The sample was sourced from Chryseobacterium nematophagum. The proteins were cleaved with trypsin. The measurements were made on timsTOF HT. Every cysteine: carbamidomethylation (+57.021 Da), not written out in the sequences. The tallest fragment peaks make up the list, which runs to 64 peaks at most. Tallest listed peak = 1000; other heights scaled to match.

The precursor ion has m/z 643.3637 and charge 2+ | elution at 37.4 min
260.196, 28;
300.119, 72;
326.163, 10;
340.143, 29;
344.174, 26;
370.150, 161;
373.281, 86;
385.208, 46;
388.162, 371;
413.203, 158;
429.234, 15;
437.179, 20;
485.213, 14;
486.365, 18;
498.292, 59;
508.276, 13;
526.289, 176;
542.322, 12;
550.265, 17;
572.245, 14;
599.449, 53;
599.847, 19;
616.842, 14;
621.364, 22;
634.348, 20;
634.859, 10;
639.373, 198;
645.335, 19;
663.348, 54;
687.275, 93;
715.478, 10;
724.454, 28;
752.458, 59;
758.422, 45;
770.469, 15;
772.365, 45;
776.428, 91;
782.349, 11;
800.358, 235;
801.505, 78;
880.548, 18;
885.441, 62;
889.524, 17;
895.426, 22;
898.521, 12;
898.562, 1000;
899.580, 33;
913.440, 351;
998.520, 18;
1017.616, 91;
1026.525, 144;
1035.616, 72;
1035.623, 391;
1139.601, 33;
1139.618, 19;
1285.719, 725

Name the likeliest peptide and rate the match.
SYHPSDLIILK
ID confidence: very high
Also possible: none found

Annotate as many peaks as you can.
y2 = 260.196, int. PSD = 300.119, b3-H2O = 370.150, y3 = 373.281, b3 = 388.162, int. PSDL = 413.203, int. SDLI = 429.234, int. HPSD = 437.179, b4 = 485.213, y4 = 486.365, int. PSDLI = 526.289, b5 = 572.245, y5 = 599.449, y10++ = 599.847, int. PSDLII = 639.373, b6 = 687.275, a7 = 772.365, b7-H2O = 782.349, b7 = 800.358, y7 = 801.505, y8-H2O = 880.548, a8 = 885.441, b8-H2O = 895.426, y8 = 898.562, b8 = 913.440, y9-H2O = 1017.616, b9 = 1026.525, y9 = 1035.623, b10 = 1139.618, p = 1285.719

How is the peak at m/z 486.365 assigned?
m/z: 486.365 | Ion: y4 | Description: the last 4 residues (IILK), charge 1+

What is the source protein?
Phosphoribosylpyrophosphate synthetase (D1632_01565, A0A3M7LGH6), residues 45 to 55.